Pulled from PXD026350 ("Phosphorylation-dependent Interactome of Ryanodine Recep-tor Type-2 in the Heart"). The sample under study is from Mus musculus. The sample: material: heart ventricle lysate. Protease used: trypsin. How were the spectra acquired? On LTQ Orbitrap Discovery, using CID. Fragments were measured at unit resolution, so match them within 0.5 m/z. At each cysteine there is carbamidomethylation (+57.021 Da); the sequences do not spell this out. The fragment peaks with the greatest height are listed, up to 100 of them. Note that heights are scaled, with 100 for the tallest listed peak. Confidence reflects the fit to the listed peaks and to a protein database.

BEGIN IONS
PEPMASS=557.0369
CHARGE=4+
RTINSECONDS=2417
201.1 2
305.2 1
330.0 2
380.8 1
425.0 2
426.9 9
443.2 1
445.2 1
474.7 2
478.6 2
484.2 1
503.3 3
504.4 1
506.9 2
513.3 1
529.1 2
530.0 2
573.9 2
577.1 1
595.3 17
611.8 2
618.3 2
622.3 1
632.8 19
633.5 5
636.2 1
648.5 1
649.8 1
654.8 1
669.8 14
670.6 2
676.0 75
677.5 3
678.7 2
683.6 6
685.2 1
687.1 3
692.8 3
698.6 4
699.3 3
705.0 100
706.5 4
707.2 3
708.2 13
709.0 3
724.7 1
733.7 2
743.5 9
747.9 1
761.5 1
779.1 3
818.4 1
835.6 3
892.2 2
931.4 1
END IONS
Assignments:
503.3  y4
426.9  y7 2+
611.8  y11 2+
892.2  y16 2+
632.8  y17 3+
705.0  y19 3+
201.1  b2
669.8  y18-H2O 3+
595.3  b6-H2O or y16 3+
676.0  y12 2+ or y18 3+
504.4  y4 iso1
Likeliest peptide: ISELLGM[Oxidation]DKAALDFSDAREK (near certain, 99%)
Modifications: oxidation on M7
Theoretical neutral mass: 2224.1045 Da
Precursor mass error: +6.3 ppm
Cleavages seen: 7 of 19
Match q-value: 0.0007
Species: Mus musculus
Measured neutral mass: 2224.118 Da
Order not fixed by the main ion series: L5-K9, A10-D13, F14-D16, A17-K20